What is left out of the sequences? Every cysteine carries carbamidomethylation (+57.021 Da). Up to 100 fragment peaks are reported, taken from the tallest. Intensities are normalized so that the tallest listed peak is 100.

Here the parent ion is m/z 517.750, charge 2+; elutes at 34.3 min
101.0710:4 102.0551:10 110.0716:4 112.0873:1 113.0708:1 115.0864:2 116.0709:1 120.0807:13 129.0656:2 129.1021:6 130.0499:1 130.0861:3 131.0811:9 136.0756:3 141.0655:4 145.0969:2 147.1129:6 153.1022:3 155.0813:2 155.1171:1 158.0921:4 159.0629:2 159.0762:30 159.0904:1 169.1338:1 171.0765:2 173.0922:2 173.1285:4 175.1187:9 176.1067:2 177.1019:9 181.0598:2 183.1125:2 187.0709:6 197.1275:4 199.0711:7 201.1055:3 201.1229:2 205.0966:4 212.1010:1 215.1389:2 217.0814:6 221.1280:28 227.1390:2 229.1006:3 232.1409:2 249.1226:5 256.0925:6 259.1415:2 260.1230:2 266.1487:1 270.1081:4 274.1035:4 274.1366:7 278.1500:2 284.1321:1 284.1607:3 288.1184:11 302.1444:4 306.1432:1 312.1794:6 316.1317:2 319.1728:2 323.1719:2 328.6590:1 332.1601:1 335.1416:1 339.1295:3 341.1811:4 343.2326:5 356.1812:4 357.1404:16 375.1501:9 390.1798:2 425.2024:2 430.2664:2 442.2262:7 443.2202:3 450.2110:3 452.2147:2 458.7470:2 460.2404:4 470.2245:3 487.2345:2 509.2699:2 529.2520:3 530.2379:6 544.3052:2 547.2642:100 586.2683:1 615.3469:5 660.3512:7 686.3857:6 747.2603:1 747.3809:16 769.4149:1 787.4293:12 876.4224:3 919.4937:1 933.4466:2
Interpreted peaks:
175.1187: y1+
232.1409: y2+
319.1728: y3+
450.2110: y4+
547.2642: y5+
274.1366: y5++
660.3512: y6+
747.3809: y7+
876.4224: y8+
933.4466: y9+
159.0762: b2+
288.1184: b3+
375.1501: b4+
158.0921: y1-NH3+
302.1444: y3-NH3+
529.2520: y5-H2O+
530.2379: y5-NH3+
141.0655: b2-H2O+
270.1081: b3-H2O+
357.1404: b4-H2O+
470.2245: b5-H2O+
131.0811: a2+
260.1230: a3+
173.1285: SI-CO internal
183.1125: SI-H2O internal
187.0709: GE internal
199.0711: ES-H2O internal
201.1055: PM-CO internal
201.1229: SI internal
217.0814: ES internal
229.1006: PM internal
256.0925: GES-H2O internal
274.1035: GES internal
316.1317: PMS internal
102.0551: imm(E)
112.0873: imm(R-NH3)
Top hit: TGESIPMSGR
How sure: 99%
PTMs: none
Calculated mass: 1033.4862 Da
Matched intensity: 59%
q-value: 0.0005
Order not shown by the fragments: none

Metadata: Protease for the digest: trypsin. Mass spectrometer Q Exactive, fragmentation HCD.